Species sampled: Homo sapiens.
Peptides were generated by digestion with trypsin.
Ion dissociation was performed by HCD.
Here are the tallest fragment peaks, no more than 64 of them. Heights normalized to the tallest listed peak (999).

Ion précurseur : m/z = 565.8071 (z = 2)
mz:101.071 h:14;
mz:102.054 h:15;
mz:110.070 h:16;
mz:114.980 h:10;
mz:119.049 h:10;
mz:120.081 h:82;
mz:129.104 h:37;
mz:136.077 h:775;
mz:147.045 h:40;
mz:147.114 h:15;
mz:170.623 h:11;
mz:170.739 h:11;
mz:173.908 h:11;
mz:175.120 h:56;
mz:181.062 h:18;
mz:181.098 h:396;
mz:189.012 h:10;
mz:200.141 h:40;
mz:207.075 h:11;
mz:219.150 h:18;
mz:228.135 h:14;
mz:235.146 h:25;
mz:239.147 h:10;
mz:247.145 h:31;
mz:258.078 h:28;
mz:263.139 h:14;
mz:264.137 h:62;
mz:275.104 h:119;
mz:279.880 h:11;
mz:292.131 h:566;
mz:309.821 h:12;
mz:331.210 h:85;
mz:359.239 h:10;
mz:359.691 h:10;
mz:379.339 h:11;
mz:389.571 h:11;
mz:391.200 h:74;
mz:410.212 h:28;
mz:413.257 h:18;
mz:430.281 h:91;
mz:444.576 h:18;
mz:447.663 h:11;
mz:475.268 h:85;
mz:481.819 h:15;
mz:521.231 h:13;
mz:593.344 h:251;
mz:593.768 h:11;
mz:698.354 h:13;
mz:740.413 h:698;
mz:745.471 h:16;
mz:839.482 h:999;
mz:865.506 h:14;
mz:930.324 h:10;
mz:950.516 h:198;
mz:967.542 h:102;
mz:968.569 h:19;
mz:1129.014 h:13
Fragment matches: 175.120 [y1 +R]; 331.210 [y3 +GV]; 430.281 [y4 +V]; 593.344 [y5 +Y]; 740.413 [y6 +F]; 839.482 [y7 +V]; 967.542 [y8 +Q]; 292.131 [b2 +YQ]; 391.200 [b3 +V]; 413.257 [y4-17]; 950.516 [y8-17]; 275.104 [b2-17]; 264.137 [a2]; 200.141 [internal-QV-28]; 219.150 [internal-VF-28]; 228.135 [internal-QV]; 235.146 [internal-YV-28]; 247.145 [internal-VF]; 263.139 [internal-YV]; 410.212 [internal-VFY]; 101.071 [Q immonium]; 120.081 [F immonium]; 136.077 [Y immonium]
Best hit: YQVFYVGVR
P(correct): 99%
Other candidates: none
Mods: none
Formula: C55H79N13O13
Calculated mass: 1129.5920 Da
Error: +6.7 ppm
Intensity explained: 82%
Cleavages seen: 7 of 8
Stretches of unproven order: G7-V8